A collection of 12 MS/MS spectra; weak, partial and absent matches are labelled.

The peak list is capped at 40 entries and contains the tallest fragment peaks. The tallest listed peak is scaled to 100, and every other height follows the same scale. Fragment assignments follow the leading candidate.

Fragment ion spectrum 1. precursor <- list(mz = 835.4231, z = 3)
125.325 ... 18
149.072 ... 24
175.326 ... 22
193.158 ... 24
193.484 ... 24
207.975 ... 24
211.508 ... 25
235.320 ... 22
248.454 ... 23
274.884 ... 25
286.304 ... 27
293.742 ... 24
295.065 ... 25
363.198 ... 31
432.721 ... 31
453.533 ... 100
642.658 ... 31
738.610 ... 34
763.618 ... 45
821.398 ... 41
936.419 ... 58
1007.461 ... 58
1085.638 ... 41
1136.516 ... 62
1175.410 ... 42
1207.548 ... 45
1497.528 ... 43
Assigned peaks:
1136.52	y10
936.42	y8
1007.46	y9
1207.55	y11
821.40	y7
363.20	y3
Proposed peptide: QLVDIVGSMLQIAEADSLEESTR
Certainty: 0.90
Theoretical neutral mass: 2503.2476 Da
Precursor error: -0.0 ppm

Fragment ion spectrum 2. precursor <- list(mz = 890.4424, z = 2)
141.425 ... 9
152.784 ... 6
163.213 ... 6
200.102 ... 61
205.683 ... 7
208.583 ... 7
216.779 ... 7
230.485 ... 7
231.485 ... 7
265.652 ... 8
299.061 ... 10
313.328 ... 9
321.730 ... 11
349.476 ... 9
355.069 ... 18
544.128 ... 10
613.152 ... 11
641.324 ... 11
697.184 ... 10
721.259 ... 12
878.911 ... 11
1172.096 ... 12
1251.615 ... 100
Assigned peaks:
1251.62	y11
200.10	b2
641.32	y5
Proposed peptide: AQISEPELAAEHEEVK
Certainty: 0.60

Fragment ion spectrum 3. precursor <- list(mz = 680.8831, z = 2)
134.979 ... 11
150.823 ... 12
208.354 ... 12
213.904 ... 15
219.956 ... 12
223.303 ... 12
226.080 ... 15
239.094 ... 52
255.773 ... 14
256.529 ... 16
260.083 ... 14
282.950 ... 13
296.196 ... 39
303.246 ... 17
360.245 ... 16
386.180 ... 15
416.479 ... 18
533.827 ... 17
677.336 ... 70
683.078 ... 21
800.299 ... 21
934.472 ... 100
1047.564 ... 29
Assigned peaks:
934.47	y9
677.34	y6
296.20	b3-H2O
1047.56	y10
Proposed peptide: LSILSAVASWASR
Certainty: 0.90
Theoretical neutral mass: 1359.7510 Da
Precursor error: +0.4 ppm

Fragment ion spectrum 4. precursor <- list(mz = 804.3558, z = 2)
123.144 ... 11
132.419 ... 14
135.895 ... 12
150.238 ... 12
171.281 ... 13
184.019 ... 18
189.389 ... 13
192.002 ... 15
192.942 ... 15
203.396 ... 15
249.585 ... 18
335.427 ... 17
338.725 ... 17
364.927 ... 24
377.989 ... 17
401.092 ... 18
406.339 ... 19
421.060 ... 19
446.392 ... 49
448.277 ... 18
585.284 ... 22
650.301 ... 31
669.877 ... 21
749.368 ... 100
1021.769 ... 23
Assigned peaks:
749.37	y7
650.30	y6
Proposed peptide: ESENGNEVVGEETSK
Certainty: 0.60

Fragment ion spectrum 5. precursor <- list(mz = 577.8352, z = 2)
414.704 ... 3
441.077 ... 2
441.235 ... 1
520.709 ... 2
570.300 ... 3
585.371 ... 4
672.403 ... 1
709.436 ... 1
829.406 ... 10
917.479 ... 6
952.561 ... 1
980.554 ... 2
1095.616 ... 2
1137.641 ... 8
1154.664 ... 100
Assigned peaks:
1154.66	prec
585.37	y5
570.30	b5
980.55	b9
952.56	a9
Proposed peptide: RQAVDISPLR
Certainty: 0.60

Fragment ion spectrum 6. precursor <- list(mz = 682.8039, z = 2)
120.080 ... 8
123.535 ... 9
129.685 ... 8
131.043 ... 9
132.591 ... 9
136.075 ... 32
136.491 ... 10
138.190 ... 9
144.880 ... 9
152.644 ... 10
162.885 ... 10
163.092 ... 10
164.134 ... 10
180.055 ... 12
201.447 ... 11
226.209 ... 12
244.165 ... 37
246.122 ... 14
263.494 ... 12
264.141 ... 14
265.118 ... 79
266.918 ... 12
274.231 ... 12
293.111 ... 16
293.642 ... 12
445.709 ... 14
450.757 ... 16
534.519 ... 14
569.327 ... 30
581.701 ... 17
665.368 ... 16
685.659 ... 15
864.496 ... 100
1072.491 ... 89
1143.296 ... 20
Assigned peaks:
1072.49	y9
265.12	a2
244.17	y2
136.08	immonium Y
569.33	y5
293.11	b2
Proposed peptide: YESWDDPEVPK
Certainty: 0.90
Theoretical neutral mass: 1363.5932 Da
Precursor error: +0.0 ppm

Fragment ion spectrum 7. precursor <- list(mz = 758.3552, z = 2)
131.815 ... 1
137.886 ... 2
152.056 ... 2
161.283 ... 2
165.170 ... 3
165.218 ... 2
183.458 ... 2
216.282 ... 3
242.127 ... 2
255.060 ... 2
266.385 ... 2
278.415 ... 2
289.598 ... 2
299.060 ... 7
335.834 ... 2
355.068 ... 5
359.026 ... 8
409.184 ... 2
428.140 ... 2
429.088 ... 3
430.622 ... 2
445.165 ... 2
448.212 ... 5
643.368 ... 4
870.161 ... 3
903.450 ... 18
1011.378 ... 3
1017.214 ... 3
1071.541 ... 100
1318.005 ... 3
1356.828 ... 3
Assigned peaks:
1071.54	y11
903.45	y9
448.21	y4
445.17	b5
428.14	b5-NH3
Proposed peptide: DSAGNPAGGELVSADR
Certainty: 0.60

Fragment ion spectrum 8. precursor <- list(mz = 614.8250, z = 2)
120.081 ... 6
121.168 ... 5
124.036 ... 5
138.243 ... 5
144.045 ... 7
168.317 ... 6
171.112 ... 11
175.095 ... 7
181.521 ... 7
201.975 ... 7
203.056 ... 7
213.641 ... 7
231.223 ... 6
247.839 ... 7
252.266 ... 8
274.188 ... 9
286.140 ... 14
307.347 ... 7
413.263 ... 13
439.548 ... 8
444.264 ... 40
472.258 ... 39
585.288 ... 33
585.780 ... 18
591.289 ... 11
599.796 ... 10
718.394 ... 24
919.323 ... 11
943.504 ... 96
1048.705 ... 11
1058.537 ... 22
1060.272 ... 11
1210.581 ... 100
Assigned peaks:
943.50	y8
472.26	y8++
718.39	y6
1058.54	y9
286.14	b3
171.11	b2
Proposed peptide: VADPQSLLEEK
Certainty: 0.90
Theoretical neutral mass: 1227.6347 Da
Precursor error: +0.6 ppm

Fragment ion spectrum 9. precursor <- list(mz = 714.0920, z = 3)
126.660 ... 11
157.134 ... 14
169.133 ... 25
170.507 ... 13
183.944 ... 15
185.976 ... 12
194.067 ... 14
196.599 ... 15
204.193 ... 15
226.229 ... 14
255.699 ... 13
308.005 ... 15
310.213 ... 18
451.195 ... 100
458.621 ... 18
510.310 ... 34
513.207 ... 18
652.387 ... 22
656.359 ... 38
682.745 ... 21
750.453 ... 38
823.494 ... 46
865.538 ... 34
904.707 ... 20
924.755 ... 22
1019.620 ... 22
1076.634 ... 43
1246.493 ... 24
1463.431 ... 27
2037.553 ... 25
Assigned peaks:
823.49	y7
1076.63	y10
656.36	b7
510.31	y9++
1019.62	y9
310.21	int(PVL)
157.13	a2
Proposed peptide: ALGVDTVPVLVGPVSYLLLSK
Certainty: 0.60

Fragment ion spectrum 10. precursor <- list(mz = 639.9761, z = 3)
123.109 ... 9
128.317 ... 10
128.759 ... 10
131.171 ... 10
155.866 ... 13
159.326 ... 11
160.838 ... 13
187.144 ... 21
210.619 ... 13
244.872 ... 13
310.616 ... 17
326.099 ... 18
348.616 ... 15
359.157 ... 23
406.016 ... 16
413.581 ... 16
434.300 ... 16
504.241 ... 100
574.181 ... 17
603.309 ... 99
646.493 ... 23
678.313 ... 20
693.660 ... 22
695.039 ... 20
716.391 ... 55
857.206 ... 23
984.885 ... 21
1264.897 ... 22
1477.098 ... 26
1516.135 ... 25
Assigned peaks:
504.24	y5
603.31	y6
716.39	y7
Proposed peptide: SNDTSEIVNNGAIVGDGQK
Certainty: 0.60

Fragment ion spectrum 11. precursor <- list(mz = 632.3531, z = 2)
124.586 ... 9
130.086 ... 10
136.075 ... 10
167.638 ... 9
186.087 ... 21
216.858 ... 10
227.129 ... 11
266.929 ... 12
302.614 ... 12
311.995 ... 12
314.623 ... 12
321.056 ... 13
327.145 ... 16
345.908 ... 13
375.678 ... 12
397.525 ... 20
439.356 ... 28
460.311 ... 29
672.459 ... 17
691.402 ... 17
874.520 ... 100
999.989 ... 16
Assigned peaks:
874.52	y8
460.31	y4
186.09	b2
672.46	y6
130.09	y1-NH3
Proposed peptide: ANGFSDVITVLK
Certainty: 0.90
Theoretical neutral mass: 1262.6871 Da
Precursor error: +3.6 ppm

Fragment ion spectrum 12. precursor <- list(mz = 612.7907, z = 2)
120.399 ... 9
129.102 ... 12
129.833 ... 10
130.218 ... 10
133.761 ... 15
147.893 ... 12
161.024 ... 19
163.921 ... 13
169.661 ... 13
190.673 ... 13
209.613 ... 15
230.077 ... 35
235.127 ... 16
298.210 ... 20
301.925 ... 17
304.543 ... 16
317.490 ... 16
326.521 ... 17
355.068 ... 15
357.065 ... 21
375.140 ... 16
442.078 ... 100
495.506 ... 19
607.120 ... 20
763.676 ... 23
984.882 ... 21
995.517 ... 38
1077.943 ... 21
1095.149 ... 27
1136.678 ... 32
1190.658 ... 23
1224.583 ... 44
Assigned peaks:
995.52	y9
230.08	b2
129.10	y1-H2O
Proposed peptide: DNSGFVESLEK
Certainty: 0.60

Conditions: The sample was taken from Arabidopsis thaliana. The proteins were cleaved with trypsin. Analysis was carried out on Q Exactive. Multiply charged fragments may be listed at their singly charged m/z, since the data were charge-deconvoluted.